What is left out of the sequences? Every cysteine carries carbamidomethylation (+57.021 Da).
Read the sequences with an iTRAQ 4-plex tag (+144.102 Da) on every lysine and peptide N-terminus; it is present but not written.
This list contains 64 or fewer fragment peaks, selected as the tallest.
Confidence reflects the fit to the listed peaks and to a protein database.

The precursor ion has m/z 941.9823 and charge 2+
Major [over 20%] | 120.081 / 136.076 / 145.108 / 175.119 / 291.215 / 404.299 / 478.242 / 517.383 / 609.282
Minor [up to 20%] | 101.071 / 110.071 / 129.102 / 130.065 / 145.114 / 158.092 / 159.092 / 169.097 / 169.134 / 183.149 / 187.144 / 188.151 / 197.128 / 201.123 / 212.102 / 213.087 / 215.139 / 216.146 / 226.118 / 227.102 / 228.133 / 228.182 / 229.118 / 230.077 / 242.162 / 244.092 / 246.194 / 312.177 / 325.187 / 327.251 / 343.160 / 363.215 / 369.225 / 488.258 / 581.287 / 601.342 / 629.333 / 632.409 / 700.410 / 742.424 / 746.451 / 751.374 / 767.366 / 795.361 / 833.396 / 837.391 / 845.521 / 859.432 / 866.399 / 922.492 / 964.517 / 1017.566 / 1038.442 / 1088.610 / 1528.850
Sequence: AFDMWAGDVNDLLK
Confidence: 99%
Modified residues: only the fixed ones | Formula: C80[13C]6H131N19[15N]2O24S | Calculated monoisotopic mass: 1881.9539 Da | Bond coverage: 12 of 13 | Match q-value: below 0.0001 | From protein: Protein FAM3A (Fam3a, Q9D8T0) | Protein's organism: Mus musculus | Residues the ladder does not order: G7-D8
Explained peaks: Imm-F 120.081; cleaved tag 145.108; Imm-W 159.092; a1 188.151; int DL-CO 201.123; b1 216.146; int DL 229.118; int ND 230.077; int AGD 244.092; y1 291.215; int NDL 343.160; b2 363.215; y2 404.299; b3 478.242; y3 517.383; a4 581.287; b4 609.282; y10-NH3(2+) 629.333; y4 632.409; y5 746.451; a5 767.366; b5 795.361; y6 845.521; b6 866.399; y8 1017.566; b8 1038.442; y9 1088.610

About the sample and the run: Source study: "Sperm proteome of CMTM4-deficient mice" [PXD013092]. The sample was taken from Mus musculus. Enzyme used for proteolysis: trypsin. The data come from Q Exactive.